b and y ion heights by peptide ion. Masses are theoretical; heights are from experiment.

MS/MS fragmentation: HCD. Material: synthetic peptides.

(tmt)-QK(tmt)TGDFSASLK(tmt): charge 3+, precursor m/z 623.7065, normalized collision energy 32
> '1222.683': 1 "b7"
> '1154.625': 3 "y9"
> '1053.578': 4 "y8"
> '996.556': 2 "y7"
> '988.583': 4 "b5"
> '881.529': 39 "y6"
> '756.445': 12 "y10++"
> '747.422': 5 "b10++"
> '734.461': 12 "y5"
> '690.880': 11 "b9++"
> '647.429': 5 "y4"
> '647.364': 10 "b8++"
> '611.845': 17 "b7++"
> '576.392': 15 "y3"
> '568.329': 14 "b6++"
> '494.795': 100 "b5++"
> '489.360': 7 "y2"
> '437.282': 4 "b4++"
> '408.771': 4 "b3++"
> '376.276': 14 "y1"
> '358.229': 4 "b1"

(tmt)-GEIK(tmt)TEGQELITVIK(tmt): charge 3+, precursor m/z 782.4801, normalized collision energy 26
> '1044.687': 5 "y7"
> '985.582': 6 "b14++"
> '929.040': 15 "b13++"
> '915.644': 9 "y6"
> '879.506': 25 "b12++"
> '828.982': 79 "b11++"
> '802.560': 33 "y5"
> '772.440': 100 "b10++"
> '715.898': 62 "b9++"
> '689.476': 63 "y4"
> '651.377': 16 "b8++"
> '588.428': 20 "y3"
> '587.348': 5 "b7++"
> '558.837': 10 "b6++"
> '489.360': 47 "y2"
> '376.276': 36 "y1"

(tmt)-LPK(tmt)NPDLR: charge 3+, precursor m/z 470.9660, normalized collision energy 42
> '614.326': 1 "y5"
> '562.347': 21 "b6++"
> '534.822': 9 "y7++"
> '504.834': 1 "b5++"
> '500.283': 4 "y4"
> '456.308': 15 "b4++"
> '399.286': 7 "b3++"
> '343.254': 21 "b1"
> '288.203': 100 "y2"
> '175.119': 30 "y1"

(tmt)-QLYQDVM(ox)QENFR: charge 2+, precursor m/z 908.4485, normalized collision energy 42
> '976.530': 10 "b6"
> '877.462': 49 "b5"
> '762.435': 10 "b4"
> '693.331': 10 "y5"
> '634.376': 24 "b3"
> '565.273': 4 "y4"
> '471.313': 43 "b2"
> '436.230': 23 "y3"
> '358.229': 100 "b1"
> '322.187': 10 "y2"
> '175.119': 28 "y1"

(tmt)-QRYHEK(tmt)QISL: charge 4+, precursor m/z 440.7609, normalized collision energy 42
> '943.495': 6 "b5"
> '814.452': 3 "b4"
> '714.909': 7 "b7++"
> '677.393': 5 "b3"
> '650.880': 6 "b6++"
> '623.853': 14 "y8++"
> '514.330': 12 "b2"
> '476.942': 59 "b7+++"
> '472.251': 37 "b5++"
> '468.272': 46 "y9+++"
> '434.256': 83 "b6+++"
> '416.238': 3 "y8+++"
> '407.730': 100 "b4++"
> '358.229': 9 "b1"
> '339.200': 10 "b3++"
> '315.170': 17 "b5+++"
> '272.156': 8 "b4+++"
> '257.669': 26 "b2++"
> '219.134': 34 "y2"
> '132.102': 46 "y1"
> '110.071': 52 "Imm-H"

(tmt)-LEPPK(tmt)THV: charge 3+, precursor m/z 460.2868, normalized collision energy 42
> '907.556': 1 "y6"
> '810.503': 3 "y5"
> '713.451': 2 "y4"
> '569.350': 13 "b3"
> '562.858': 14 "b6++"
> '512.334': 49 "b5++"
> '472.297': 100 "b2"
> '454.282': 10 "y6++"
> '405.755': 3 "y5++"
> '356.193': 3 "y3"
> '343.254': 45 "b1"
> '255.145': 26 "y2"

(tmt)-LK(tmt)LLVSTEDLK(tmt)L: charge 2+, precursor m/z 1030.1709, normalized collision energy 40
> '1457.898': 40 "b9"
> '1359.830': 12 "y10"
> '1342.871': 8 "b8"
> '1246.746': 11 "y9"
> '1133.661': 13 "y8"
> '1112.781': 16 "b6"
> '1034.593': 19 "y7"
> '1025.749': 34 "b5"
> '964.624': 6 "b11++"
> '947.561': 13 "y6"
> '926.680': 83 "b4"
> '846.513': 9 "y5"
> '813.596': 81 "b3"
> '729.453': 14 "b9++"
> '717.471': 17 "y4"
> '700.512': 100 "b2"
> '602.444': 88 "y3"
> '489.360': 69 "y2"
> '343.254': 38 "b1"

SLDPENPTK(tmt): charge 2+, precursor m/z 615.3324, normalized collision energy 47
> '817.462': 6 "y5"
> '688.419': 19 "y4"
> '574.376': 100 "y3"
> '477.323': 37 "y2"
> '376.276': 62 "y1"
> '316.150': 9 "b3"
> '201.123': 18 "b2"

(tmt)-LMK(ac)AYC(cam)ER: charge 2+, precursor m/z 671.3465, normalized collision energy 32
> '1167.574': 32 "b7"
> '1038.531': 15 "b6"
> '999.439': 47 "y7"
> '878.501': 35 "b5"
> '868.398': 21 "y6"
> '715.437': 63 "b4"
> '698.293': 25 "y5"
> '644.400': 42 "b3"
> '627.255': 13 "y4"
> '474.295': 29 "b2"
> '464.192': 8 "y3"
> '439.754': 7 "b5++"
> '358.222': 12 "b4++"
> '343.254': 70 "b1"
> '304.162': 7 "y2"
> '175.119': 100 "y1"

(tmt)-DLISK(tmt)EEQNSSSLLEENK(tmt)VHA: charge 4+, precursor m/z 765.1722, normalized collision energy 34
> '1168.652': 19 "y8"
> '1066.578': 12 "b15++"
> '1055.568': 31 "y7"
> '1002.057': 25 "b14++"
> '945.515': 81 "b13++"
> '944.525': 69 "b19+++"
> '926.526': 19 "y6"
> '911.502': 62 "b18+++"
> '888.973': 100 "b12++"
> '845.457': 31 "b11++"
> '801.941': 25 "b10++"
> '797.483': 12 "y5"
> '758.425': 38 "b9++"
> '701.403': 56 "b8++"
> '637.374': 56 "b7++"
> '572.853': 31 "b6++"
> '571.365': 31 "b3"
> '528.288': 12 "y7++"
> '508.331': 31 "b5++"
> '463.766': 12 "y6++"
> '458.281': 19 "b2"
> '345.197': 25 "b1"
> '326.182': 12 "y3"
> '227.114': 88 "y2"

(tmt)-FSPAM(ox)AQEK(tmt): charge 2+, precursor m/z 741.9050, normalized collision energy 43
> '1019.539': 2 "y7"
> '779.396': 2 "b5"
> '704.414': 35 "y4"
> '633.377': 33 "y3"
> '632.361': 34 "b4"
> '561.323': 7 "b3"
> '505.318': 37 "y2"
> '464.271': 77 "b2"
> '377.239': 100 "b1"
> '376.276': 78 "y1"